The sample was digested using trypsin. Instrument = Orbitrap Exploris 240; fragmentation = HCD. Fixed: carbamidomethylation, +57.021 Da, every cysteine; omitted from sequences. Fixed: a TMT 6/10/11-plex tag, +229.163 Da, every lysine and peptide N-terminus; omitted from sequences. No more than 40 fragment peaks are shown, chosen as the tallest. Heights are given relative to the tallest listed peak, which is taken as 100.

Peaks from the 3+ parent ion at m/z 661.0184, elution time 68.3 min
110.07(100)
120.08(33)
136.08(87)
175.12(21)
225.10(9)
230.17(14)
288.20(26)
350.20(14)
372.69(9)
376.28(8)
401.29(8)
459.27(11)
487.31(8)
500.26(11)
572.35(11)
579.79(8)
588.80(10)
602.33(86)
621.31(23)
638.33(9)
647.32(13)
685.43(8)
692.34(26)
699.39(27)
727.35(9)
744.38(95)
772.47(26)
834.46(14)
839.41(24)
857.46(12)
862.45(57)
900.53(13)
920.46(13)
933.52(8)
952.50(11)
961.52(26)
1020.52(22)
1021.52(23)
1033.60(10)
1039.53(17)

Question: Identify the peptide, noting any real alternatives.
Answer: GSIDPYVYLPFGNGPR
Certainty: near certain, 99%

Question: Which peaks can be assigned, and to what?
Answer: immonium F 120.08, immonium Y 136.08, y1 175.12, intact tag 230.17, y7^2+ 372.69, b3 487.31, y5 500.26, b4 602.33, y6 647.32, b5 699.39, y7-NH3 727.35, y7 744.38, a6 834.46, y15-NH3^2+ 839.41, y8 857.46, b6 862.45, a7 933.52, b7 961.52, y9 1020.52, y9 13C 1021.52